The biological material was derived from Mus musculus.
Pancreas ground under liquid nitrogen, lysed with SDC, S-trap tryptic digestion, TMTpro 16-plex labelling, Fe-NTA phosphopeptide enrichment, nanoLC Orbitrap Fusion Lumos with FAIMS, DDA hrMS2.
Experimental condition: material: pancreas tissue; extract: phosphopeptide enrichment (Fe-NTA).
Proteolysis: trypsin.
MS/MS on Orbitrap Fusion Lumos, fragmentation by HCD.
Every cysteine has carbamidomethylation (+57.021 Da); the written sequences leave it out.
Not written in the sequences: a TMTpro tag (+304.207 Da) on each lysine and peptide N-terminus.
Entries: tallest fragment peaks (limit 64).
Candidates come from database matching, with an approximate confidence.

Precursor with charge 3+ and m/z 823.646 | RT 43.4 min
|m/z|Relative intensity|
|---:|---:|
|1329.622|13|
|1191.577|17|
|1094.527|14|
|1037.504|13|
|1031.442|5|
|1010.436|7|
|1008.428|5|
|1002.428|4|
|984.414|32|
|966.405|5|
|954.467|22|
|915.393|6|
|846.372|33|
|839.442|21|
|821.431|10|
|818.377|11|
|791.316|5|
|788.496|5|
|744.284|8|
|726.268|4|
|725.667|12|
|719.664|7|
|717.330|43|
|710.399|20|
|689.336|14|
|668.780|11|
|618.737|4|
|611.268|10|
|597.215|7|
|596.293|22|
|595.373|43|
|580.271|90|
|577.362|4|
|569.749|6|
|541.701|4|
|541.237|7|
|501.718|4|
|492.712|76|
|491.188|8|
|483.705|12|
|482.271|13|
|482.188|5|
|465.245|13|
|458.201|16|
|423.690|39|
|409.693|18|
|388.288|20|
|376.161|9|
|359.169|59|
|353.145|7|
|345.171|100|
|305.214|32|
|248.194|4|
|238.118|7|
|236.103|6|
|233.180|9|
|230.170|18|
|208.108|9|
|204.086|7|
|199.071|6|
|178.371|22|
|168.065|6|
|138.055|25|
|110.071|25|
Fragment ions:
110.071 Imm-H
305.214 whole tag
359.169 b3++
423.690 b4++
458.201 b5-H3PO4++
465.245 b1+
541.701 b6-H3PO4++
577.362 y3-H2O+
580.271 b2+
595.373 y3+
596.293 y9-H3PO4++
618.737 b8-H3PO4++
689.336 a3+
710.399 y4+
717.330 b3+
818.377 a4+
821.431 y5-H2O+
839.442 y5+
846.372 b4+
915.393 b5-H3PO4+
954.467 y6+
1037.504 y7-H3PO4+
1094.527 y8-H3PO4+
1191.577 y9-H3PO4+
Proposed peptides:
- CDHES(ph)S(ph)PGT(ph)DEDKSG | 0.99
Mods: phosphorylation on S5, phosphorylation on S6 and phosphorylation on T9
Chemical formula: C77[13C]14H146N21[15N]4O46P3S
Explained intensity: 51%
Backbone bonds with an ion: 8 of 14
Source protein: Peptidyl-prolyl cis-trans isomerase G (Ppig, A2AR02)
Protein positions: 738-752
Protein's organism: Mus musculus